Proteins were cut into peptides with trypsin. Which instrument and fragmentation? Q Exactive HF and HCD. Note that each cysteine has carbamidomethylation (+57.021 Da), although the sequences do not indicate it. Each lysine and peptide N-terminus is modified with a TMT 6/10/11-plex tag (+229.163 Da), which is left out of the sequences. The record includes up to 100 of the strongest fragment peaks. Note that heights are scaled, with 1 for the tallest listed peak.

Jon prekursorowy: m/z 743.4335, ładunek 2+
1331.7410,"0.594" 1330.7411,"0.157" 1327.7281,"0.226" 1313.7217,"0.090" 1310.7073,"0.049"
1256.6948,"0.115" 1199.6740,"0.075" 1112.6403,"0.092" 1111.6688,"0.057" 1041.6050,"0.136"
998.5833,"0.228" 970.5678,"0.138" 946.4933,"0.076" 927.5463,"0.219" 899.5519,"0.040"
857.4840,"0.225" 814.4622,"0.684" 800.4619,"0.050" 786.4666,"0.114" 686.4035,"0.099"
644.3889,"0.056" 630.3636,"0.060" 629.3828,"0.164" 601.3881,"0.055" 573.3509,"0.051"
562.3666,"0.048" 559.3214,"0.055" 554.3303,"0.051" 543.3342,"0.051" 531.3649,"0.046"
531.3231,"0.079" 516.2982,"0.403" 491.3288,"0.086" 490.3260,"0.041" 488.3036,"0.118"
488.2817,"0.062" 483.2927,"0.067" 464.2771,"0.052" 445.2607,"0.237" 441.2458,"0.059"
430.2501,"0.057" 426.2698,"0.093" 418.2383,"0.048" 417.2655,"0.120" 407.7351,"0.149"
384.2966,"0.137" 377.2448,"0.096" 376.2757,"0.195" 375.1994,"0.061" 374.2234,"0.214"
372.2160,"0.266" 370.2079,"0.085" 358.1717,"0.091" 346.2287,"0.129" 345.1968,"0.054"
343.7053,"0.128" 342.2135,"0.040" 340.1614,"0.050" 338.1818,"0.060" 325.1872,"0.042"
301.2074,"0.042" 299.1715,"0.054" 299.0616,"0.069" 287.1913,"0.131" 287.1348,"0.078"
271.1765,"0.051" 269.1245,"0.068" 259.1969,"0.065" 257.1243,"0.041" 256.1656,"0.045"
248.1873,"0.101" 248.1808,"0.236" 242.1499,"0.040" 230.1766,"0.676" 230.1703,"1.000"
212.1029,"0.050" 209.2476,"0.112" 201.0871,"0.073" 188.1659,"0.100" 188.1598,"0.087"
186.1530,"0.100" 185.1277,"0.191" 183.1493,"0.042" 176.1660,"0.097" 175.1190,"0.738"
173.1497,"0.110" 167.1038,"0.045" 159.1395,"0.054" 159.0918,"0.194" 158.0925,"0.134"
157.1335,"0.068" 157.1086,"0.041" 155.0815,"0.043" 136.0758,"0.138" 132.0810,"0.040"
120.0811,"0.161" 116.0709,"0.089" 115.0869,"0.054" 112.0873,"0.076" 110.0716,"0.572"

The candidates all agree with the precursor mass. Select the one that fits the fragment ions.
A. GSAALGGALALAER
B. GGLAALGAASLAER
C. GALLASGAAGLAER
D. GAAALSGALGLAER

(A)
Matched b and y fragment ions: 20 for A, 7 for B, 7 for C and 7 for D.

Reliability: 99%
Identified fragments:
- 112.0873: Imm-R-NH3
- 157.1086: y_1-H2O
- 158.0925: y_1-NH3
- 175.1190: y_1
- 230.1703: cleaved tag
- 242.1499: int(ALG)
- 256.1656: int(AAL)
- 259.1969: a_1
- 287.1348: y_2-NH3
- 287.1913: b_1
- 299.1715: int(ALGG)
- 346.2287: a_2
- 358.1717: y_3-NH3
- 374.2234: b_2
- 375.1994: y_3
- 417.2655: a_3
- 445.2607: b_3
- 488.2817: y_4
- 488.3036: a_4
- 516.2982: b_4
- 559.3214: y_5
- 601.3881: a_5
- 629.3828: b_5
- 686.4035: b_6
- 786.4666: a_8
- 800.4619: y_8
- 814.4622: b_8
- 857.4840: y_9
- 899.5519: a_9
- 927.5463: b_9
- 970.5678: y_10
- 998.5833: b_10
- 1041.6050: y_11
- 1111.6688: b_11
- 1112.6403: y_12
- 1199.6740: y_13